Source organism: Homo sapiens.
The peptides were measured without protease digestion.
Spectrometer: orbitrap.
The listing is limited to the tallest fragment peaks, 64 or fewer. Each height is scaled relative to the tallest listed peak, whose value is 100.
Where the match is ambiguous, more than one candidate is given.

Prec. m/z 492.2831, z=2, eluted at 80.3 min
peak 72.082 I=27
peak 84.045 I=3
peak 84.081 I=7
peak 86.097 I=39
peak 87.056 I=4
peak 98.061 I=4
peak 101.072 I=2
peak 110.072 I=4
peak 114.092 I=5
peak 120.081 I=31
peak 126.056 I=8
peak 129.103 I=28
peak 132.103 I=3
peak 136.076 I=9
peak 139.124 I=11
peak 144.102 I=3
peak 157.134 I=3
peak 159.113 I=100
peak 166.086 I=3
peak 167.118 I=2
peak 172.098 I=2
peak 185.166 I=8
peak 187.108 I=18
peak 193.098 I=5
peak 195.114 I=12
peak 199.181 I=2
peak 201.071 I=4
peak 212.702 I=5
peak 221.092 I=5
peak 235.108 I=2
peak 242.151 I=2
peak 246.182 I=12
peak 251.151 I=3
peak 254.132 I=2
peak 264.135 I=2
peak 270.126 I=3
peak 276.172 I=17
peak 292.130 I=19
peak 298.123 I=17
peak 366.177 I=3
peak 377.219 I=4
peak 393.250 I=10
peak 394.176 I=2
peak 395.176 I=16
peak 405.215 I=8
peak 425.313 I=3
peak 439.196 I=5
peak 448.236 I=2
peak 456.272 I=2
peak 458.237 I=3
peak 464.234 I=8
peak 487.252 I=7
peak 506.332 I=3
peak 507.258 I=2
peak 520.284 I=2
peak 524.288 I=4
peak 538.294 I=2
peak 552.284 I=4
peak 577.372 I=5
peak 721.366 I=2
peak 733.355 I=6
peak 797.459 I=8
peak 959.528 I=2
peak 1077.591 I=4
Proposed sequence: SVGYAIFKV (98%)
Mods: none | Molecular formula: C48H74N10O12 | Cleavages seen: 5 of 8 | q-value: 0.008 | Source protein: Nucleolar protein 58 (NOP58, Q9Y2X3) | Neutral mass: 982.552 Da | Order not fixed by the main ion series: S1-V2, G3-Y4, K8-V9
Peaks accounted for:
72.082: imm(V)
84.081: imm(K-NH3)
86.097: imm(L/I)
120.081: imm(F)
136.076: imm(Y)
159.113: a2+
187.108: b2+
193.098: int. GY-CO
221.092: int. GY
235.108: int. YA
246.182: y2+
276.172: int. FK
292.130: int. GYA
393.250: y3+
405.215: int. GYAI
506.332: y4+
577.372: y5+
797.459: y7+